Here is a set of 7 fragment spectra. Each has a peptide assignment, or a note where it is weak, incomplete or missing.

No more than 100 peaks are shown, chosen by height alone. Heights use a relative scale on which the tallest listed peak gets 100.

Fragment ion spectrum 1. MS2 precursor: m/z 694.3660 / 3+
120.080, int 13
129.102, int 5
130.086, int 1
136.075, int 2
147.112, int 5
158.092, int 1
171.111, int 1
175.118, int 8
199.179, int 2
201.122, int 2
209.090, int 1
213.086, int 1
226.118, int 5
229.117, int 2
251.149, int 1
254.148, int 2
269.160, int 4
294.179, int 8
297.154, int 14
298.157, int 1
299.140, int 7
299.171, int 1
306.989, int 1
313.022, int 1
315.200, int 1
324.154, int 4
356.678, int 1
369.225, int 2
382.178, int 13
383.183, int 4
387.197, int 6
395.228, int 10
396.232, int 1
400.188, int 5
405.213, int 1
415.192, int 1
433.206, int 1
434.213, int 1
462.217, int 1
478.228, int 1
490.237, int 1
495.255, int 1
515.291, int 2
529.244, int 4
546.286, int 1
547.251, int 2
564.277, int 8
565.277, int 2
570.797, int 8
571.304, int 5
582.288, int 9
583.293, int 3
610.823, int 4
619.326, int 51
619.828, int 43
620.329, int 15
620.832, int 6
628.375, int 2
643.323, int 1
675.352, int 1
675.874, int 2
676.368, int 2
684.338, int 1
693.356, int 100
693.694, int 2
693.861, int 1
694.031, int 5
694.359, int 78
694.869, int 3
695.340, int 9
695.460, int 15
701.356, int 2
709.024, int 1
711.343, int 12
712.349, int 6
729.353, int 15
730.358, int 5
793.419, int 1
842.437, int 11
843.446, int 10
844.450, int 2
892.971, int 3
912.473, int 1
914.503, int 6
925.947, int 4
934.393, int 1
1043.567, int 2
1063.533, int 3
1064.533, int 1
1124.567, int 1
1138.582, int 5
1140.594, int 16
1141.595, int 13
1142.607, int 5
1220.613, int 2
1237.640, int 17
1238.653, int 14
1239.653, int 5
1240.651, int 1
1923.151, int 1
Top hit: [+42.0106]-QGAPTSFLPPEASQLKPDR [0.90]
Bond coverage: 8 of 18
Source protein: Heterogeneous nuclear ribonucleoprotein U-like protein 1 (HNRNPUL1, Q9BUJ2)
Precursor neutral mass: 2080.076 Da
Marked peaks: y1 (175.118), y3 (387.197), y4 (515.291), y5 (628.375), y8 (914.503), y10 (1140.594), y10(2+) (570.797), y11 (1237.640), y11(2+) (619.326), y12(2+) (675.874), y1-NH3 (158.092), p(3+) (694.359), int PD (213.086), int GAP (226.118), int PPE (324.154), int PTSF (433.206), int PTSFL (546.286), immonium F (120.080), y10(2+)+i (571.304), y11(2+)+i (619.828), y11(2+)+2i (620.329), y11(2+)+3i (620.832), y10+i (1141.595), y10+2i (1142.607), y11+i (1238.653), y11+2i (1239.653), y11+3i (1240.651)

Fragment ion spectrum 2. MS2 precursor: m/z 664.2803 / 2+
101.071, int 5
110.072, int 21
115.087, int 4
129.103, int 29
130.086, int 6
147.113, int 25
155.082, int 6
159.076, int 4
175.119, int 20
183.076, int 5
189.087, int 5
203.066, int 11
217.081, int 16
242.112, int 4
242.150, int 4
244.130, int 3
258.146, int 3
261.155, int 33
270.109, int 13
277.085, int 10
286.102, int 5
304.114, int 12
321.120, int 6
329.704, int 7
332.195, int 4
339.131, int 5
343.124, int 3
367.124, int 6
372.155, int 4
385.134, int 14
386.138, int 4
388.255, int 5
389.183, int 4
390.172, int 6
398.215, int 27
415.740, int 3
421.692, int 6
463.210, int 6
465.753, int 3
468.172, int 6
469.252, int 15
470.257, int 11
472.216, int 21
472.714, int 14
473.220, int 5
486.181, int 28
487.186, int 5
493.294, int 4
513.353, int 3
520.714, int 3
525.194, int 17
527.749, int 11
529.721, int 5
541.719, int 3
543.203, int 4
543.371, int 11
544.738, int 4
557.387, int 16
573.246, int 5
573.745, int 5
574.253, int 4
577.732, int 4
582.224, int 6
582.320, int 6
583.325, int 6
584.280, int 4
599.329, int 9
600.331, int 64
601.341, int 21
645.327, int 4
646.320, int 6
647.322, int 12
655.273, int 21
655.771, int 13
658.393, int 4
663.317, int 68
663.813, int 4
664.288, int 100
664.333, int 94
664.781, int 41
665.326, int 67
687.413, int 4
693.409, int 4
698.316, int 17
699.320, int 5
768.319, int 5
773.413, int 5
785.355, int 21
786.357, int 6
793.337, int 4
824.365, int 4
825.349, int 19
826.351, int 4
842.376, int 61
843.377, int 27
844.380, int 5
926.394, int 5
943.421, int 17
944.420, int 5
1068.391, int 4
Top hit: [-17.0265]-QASDTGSNDAHNK [0.99]
Bond coverage: 11 of 12
Source protein: Calpastatin (CAST, P20810)
Precursor neutral mass: 1326.546 Da
Marked peaks: y1 (147.113), y2 (261.155), y3 (398.215), y4 (469.252), y5 (584.280), y6 (698.316), y7 (785.355), y8 (842.376), y8(2+) (421.692), y9 (943.421), y9(2+) (472.216), y10(2+) (529.721), y11(2+) (573.246), b2 (183.076), b3 (270.109), b4 (385.134), b5 (486.181), b6 (543.203), y1-H2O (129.103), y1-NH3 (130.086), y2-NH3 (244.130), y7-NH3 (768.319), y8-H2O (824.365), y8-NH3 (825.349), y9-NH3 (926.394), y9-H2O(2+) (463.210), b4-H2O (367.124), b5-H2O (468.172), b6-H2O (525.194), b12-H2O(2+) (582.224), a2 (155.082), a3 (242.112), p-H2O(2+) (655.273), int AS (159.076), int DT-CO (189.087), int SD (203.066), int DT (217.081), int SDT-H2O (286.102), int SDT (304.114), immonium Q (101.071), immonium H (110.072), b4+i (386.138), y9(2+)+i (472.714), y9(2+)+2i (473.220), b5+i (487.186), y11(2+)+i (573.745), p-H2O(2+)+i (655.771), y6+i (699.320), y7+i (786.357), y8-NH3+i (826.351), y8+i (843.377), y8+2i (844.380), y9+i (944.420)

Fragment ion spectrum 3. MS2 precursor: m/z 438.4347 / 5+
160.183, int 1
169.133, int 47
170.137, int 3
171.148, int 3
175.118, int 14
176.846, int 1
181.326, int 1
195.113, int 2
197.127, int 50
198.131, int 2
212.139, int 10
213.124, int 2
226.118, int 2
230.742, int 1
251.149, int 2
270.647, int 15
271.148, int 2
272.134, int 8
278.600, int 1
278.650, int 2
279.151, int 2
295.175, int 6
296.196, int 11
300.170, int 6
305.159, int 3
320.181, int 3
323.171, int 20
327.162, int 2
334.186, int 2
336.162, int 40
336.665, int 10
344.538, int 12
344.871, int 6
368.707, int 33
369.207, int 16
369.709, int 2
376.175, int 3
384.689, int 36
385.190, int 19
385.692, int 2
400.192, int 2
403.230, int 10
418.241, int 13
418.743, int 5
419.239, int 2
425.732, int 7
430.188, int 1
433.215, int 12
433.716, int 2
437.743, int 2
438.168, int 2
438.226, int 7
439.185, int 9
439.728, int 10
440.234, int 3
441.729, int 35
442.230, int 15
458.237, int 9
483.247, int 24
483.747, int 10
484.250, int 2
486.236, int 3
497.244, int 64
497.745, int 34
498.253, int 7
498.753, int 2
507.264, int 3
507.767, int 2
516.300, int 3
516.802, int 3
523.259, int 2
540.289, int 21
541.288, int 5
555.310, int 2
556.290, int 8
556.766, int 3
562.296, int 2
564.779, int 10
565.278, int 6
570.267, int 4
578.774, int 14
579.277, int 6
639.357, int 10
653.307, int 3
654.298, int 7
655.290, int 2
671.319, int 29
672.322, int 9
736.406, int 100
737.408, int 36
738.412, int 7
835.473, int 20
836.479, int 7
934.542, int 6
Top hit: DQRRDPPQYPVVPVHLDR picked at isotope +1 [0.90]
Bond coverage: 14 of 17
Source protein: Non-secretory ribonuclease (RNASE2, P10153)
Precursor neutral mass: 2187.137 Da (M+1 peak)
Marked peaks: y1 (175.118), y3 (403.230), y4 (540.289), y4(2+) (270.647), y5 (639.357), y5(2+) (320.181), y6 (736.406), y6(2+) (368.707), y7 (835.473), y7(2+) (418.241), y8 (934.542), y9(2+) (516.300), y9(3+) (344.538), b3 (400.192), b4 (556.290), b4(2+) (278.650), b5 (671.319), b5(2+) (336.162), b6(2+) (384.689), b7(2+) (433.215), b8(2+) (497.244), b9(2+) (578.774), y2-H2O (272.134), y4-NH3 (523.259), b5-H2O (653.307), b5-NH3 (654.298), b6-NH3(2+) (376.175), b9-NH3(2+) (570.267), int PV-CO (169.133), int PP (195.113), int PV (197.127), int PQ (226.118), int HL (251.149), int PVV (296.196), int PPQ (323.171), int PVH (334.186), int PPQY (486.236), int PVHLD (562.296), int PV-CO+i (170.137), int PV+i (198.131), y4(2+)+i (271.148), b4(2+)+i (279.151), b5(2+)+i (336.665), y9(3+)+i (344.871), y6(2+)+i (369.207), y6(2+)+2i (369.709), b6(2+)+i (385.190), b6(2+)+2i (385.692), y7(2+)+i (418.743), b7(2+)+i (433.716), b8(2+)+i (497.745), y9(2+)+i (516.802), y4+i (541.288), b9(2+)+i (579.277), b5+i (672.322), y6+i (737.408), y6+2i (738.412), y7+i (836.479)

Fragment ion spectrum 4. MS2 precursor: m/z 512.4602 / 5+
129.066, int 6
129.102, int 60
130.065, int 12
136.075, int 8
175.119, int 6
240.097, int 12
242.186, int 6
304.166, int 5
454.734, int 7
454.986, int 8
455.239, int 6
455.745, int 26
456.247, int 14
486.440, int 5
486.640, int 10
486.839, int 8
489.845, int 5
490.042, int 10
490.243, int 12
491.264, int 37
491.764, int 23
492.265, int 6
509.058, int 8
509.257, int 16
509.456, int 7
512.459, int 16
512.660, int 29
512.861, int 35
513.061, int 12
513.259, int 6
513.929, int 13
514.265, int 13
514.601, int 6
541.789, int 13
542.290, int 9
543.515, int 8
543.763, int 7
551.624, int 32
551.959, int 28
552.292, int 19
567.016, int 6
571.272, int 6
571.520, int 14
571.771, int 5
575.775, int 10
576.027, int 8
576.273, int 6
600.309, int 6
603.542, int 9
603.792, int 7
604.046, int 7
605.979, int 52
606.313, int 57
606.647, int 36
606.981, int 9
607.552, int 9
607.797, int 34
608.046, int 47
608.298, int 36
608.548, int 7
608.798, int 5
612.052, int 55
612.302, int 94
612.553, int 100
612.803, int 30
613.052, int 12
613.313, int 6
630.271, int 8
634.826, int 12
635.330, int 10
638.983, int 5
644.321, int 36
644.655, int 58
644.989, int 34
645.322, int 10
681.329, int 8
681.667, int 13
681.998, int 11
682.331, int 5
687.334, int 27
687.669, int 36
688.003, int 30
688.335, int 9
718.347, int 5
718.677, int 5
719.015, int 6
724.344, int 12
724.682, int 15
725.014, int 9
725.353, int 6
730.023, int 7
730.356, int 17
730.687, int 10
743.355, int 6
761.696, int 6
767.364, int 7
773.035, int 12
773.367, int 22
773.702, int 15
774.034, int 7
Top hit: IKEQEDYIRDWTAHREEIAR [0.99]
Bond coverage: 12 of 19
Precursor neutral mass: 2557.265 Da
Marked peaks: y1 (175.119), y7(2+) (455.745), y7(3+) (304.166), y8(2+) (491.264), y9(2+) (541.789), y10(2+) (634.826), y13(3+) (551.624), y14(3+) (605.979), y15(3+) (644.321), y16(3+) (687.334), y17(3+) (730.023), y18(3+) (773.035), y19(5+) (489.845), b2 (242.186), b6 (743.355), p-NH3(5+) (509.058), p(5+) (512.459), immonium Y (136.075), y7(2+)+i (456.247), y19(5+)+i (490.042), y19(5+)+2i (490.243), y8(2+)+i (491.764), y8(2+)+2i (492.265), p-NH3(5+)+i (509.257), p-NH3(5+)+2i (509.456), p(5+)+i (512.660), p(5+)+2i (512.861), p(5+)+3i (513.061), y9(2+)+i (542.290), y13(3+)+i (551.959), y13(3+)+2i (552.292), y14(3+)+i (606.313), y14(3+)+2i (606.647), y14(3+)+3i (606.981), y10(2+)+i (635.330), y15(3+)+i (644.655), y15(3+)+2i (644.989), y15(3+)+3i (645.322), y16(3+)+i (687.669), y16(3+)+2i (688.003), y16(3+)+3i (688.335), y17(3+)+i (730.356), y17(3+)+2i (730.687), y18(3+)+i (773.367), y18(3+)+2i (773.702), y18(3+)+3i (774.034)

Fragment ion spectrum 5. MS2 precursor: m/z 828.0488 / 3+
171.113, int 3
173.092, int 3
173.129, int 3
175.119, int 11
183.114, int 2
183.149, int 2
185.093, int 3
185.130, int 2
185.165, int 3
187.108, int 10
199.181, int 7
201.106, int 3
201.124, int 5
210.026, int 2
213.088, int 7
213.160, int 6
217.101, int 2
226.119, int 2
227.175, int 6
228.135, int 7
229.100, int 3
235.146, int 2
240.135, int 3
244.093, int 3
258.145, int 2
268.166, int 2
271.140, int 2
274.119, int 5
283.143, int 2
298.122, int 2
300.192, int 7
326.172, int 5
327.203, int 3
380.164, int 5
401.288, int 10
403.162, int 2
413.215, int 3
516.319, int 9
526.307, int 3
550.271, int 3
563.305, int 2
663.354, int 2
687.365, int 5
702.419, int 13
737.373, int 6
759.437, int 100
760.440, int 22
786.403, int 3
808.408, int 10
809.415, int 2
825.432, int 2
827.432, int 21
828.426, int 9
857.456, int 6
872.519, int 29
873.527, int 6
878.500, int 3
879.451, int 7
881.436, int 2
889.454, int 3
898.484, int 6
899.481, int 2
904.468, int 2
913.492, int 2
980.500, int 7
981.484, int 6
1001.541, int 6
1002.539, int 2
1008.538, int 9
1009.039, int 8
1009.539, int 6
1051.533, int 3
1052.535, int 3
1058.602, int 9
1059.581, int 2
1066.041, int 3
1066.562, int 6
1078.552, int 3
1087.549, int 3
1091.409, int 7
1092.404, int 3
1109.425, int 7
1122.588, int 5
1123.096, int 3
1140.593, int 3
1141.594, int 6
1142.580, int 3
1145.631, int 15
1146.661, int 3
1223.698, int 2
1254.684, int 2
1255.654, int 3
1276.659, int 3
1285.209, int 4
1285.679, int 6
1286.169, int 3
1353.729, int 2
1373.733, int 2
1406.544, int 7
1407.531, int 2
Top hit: WDNN[+0.9840]YGDGVSPMSWIGSVDILR [0.45] or WDN[+0.9840]NYGDGVSPMSWIGSVDILR [0.40]
Source protein: Protein-glutamine gamma-glutamyltransferase 2 (TGM2, P21980)
Precursor neutral mass: 2481.125 Da
Marked peaks, taking the likeliest candidate: y1 (175.119), y3 (401.288), y4 (516.319), y6 (702.419), y7 (759.437), y8 (872.519), y9 (1058.602), y10 (1145.631), y11 (1276.659), y12 (1373.733), y12(2+) (687.365), b10 (1109.425), b10-H2O (1091.409), b13-H2O (1406.544), a2 (274.119), int IG (171.113), int SP (185.093), int VS (187.108), int IL-CO (199.181), int PM-CO (201.106), int IL (227.175), int PM (229.100), int IGS-H2O (240.135), int IGS (258.145), y7+i (760.440), y8+i (873.527), b10-H2O+i (1092.404)

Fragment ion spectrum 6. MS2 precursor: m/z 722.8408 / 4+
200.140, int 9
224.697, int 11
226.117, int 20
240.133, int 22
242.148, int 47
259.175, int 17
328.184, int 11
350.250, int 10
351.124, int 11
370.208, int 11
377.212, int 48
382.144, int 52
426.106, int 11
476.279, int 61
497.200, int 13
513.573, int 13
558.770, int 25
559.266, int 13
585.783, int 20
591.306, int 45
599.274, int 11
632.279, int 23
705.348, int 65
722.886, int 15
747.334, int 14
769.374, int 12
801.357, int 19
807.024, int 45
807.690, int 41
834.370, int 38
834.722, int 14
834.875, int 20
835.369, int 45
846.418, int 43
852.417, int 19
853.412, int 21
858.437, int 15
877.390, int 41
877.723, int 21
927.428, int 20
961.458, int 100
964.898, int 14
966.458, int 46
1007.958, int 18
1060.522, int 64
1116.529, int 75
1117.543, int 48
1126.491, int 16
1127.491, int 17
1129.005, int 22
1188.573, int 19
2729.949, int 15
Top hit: AGLQVYNKC[+57.0215]WKFEHC[+57.0215]NFNDVTTR picked at isotope +1 [0.90]
Bond coverage: 13 of 22
Source protein: CD59 glycoprotein (CD59, P13987)
Precursor neutral mass: 2887.334 Da (M+1 peak)
Marked peaks: y3 (377.212), y4 (476.279), y5 (591.306), y6 (705.348), y7 (852.417), y8 (966.458), y9 (1126.491), y10(2+) (632.279), y13(2+) (834.370), y14(2+) (927.428), y18(3+) (807.024), b3 (242.148), b4 (370.208), y13(2+)+i (834.875), y9+i (1127.491)

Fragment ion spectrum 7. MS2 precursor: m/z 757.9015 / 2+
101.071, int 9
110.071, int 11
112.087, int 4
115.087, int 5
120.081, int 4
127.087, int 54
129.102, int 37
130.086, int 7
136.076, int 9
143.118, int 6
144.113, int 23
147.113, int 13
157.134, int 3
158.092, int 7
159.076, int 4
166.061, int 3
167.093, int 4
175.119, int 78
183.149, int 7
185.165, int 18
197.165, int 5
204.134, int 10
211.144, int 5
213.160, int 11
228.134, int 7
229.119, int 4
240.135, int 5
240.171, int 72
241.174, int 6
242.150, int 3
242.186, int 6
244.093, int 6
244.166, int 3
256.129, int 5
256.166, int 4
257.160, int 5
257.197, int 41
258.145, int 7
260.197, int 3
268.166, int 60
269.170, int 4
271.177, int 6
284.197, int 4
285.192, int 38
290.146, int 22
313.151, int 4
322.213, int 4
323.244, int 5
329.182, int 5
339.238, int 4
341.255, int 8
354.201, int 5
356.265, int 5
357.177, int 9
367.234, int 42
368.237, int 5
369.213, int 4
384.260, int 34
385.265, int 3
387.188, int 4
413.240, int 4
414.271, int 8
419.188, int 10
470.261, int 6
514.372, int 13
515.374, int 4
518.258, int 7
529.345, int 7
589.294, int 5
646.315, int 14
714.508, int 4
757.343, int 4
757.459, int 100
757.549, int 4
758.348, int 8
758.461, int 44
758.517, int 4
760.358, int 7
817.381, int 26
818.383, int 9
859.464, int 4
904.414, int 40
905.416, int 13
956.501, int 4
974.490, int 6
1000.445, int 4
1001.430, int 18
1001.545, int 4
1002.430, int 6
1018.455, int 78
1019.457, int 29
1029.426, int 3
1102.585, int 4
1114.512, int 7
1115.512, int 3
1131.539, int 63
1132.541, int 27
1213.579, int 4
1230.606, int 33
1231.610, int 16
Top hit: [+43.0058]-KLVINSGNGAVEDR [0.98]
Bond coverage: 12 of 13
Source protein: CD44 antigen (CD44, P16070)
Precursor neutral mass: 1513.788 Da
Marked peaks: y1 (175.119), y2 (290.146), y3 (419.188), y4 (518.258), y5 (589.294), y6 (646.315), y7 (760.358), y8 (817.381), y9 (904.414), y10 (1018.455), y11 (1131.539), y12 (1230.606), b2 (285.192), b3 (384.260), y1-NH3 (158.092), y10-H2O (1000.445), y10-NH3 (1001.430), y11-NH3 (1114.512), y12-NH3 (1213.579), b2-NH3 (268.166), b3-NH3 (367.234), a1 (144.113), a2 (257.197), a3 (356.265), int LV-CO (185.165), int LV (213.160), int IN (228.134), int VE (229.119), int GAVE (357.177), immonium R-NH3 (112.087), b2-NH3+i (269.170), b3-NH3+i (368.237), b3+i (385.265), y8+i (818.383), y9+i (905.416), y10-NH3+i (1002.430), y10+i (1019.457), y11-NH3+i (1115.512), y11+i (1132.541), y12+i (1231.610)

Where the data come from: Sample origin: Homo sapiens. Protease used: trypsin. Acquired with HCD fragmentation.